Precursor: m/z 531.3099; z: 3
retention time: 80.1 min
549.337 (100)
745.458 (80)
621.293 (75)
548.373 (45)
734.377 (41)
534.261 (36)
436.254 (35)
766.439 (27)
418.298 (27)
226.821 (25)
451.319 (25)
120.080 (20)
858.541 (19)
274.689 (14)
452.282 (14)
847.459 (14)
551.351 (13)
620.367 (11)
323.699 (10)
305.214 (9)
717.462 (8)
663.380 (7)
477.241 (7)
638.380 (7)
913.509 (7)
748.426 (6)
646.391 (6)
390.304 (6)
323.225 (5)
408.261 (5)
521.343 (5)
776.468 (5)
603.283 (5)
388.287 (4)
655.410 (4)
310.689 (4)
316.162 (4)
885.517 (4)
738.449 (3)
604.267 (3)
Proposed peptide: (tmtpro)-MIPVILSGGSGTR
Match confidence: 99%
Next best: none
Modifications: a TMTpro tag on the N-terminus
Calculated mass: 1590.9088 Da
From protein: mannose-1-phosphate guanylyltransferase (manC, Q6MJ44)
Location: 1-13
Species: Bdellovibrio bacteriovorus
Order not fixed by the main ion series: G9-R13
Assigned peaks: b2 at 549.337, b4 at 745.458, y7 at 621.293, y8 at 734.377, y6 at 534.261, b1 at 436.254, b5 at 858.541, y9 at 847.459, tag ion at 305.214, a4 at 717.462, y5 at 477.241, b3 at 646.391, a1 at 408.261, a2 at 521.343, y7-H2O at 603.283, y3-NH3 at 316.162, y7-NH3 at 604.267

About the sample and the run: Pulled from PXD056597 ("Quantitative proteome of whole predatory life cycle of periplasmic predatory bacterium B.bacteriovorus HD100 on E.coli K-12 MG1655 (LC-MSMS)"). Source species: Bdellovibrio bacteriovorus HD100. Peptides were generated by digestion with trypsin. The instrument in this experiment was Orbitrap Fusion Lumos.